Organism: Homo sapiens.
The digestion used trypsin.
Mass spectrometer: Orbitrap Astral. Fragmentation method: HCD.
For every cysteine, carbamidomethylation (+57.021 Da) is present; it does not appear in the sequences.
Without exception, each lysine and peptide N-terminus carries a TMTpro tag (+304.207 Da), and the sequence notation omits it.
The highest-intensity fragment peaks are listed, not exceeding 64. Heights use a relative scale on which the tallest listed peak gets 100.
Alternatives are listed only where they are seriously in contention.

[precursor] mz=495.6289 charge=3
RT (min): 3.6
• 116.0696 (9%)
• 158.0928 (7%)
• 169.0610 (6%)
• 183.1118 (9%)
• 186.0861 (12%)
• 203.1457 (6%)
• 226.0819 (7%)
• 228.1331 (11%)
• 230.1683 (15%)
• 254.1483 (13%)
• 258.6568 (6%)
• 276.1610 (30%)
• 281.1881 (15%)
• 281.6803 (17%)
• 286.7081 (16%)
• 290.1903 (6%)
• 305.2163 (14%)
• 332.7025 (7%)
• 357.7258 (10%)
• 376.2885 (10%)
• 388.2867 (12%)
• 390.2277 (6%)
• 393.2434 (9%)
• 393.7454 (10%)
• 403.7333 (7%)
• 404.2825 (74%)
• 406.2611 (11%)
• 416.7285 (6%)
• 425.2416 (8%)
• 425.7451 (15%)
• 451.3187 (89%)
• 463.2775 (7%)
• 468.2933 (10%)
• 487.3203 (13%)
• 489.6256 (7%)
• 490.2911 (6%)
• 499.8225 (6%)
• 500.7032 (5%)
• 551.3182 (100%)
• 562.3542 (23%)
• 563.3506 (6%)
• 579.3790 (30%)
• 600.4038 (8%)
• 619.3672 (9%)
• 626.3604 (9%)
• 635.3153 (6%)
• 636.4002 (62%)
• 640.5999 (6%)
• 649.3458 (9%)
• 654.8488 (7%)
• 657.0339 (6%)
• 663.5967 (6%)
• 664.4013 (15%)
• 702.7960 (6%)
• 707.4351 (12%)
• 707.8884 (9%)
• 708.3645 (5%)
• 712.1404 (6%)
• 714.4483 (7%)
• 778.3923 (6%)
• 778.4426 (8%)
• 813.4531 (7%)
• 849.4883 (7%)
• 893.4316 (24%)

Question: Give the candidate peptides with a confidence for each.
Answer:
1. VM[Oxidation]LNAGQK, 99%

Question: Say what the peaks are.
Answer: 158.0928 = int(NA-CO); 186.0861 = int(NA); 228.1331 = int(LN); 281.6803 = y2-NH3++; 290.1903 = y2++; 305.2163 = intact tag; 376.2885 = a1+; 404.2825 = b1+; 451.3187 = y1+; 487.3203 = b2-CH4SO+; 489.6256 = precursor-H2O+++; 551.3182 = b2+; 562.3542 = y2-NH3+; 579.3790 = y2+; 600.4038 = b3-CH4SO+; 619.3672 = y3-NH3+; 636.4002 = y3+; 664.4013 = b3+; 707.4351 = y4+; 714.4483 = b4-CH4SO+; 778.4426 = b4+; 849.4883 = b5+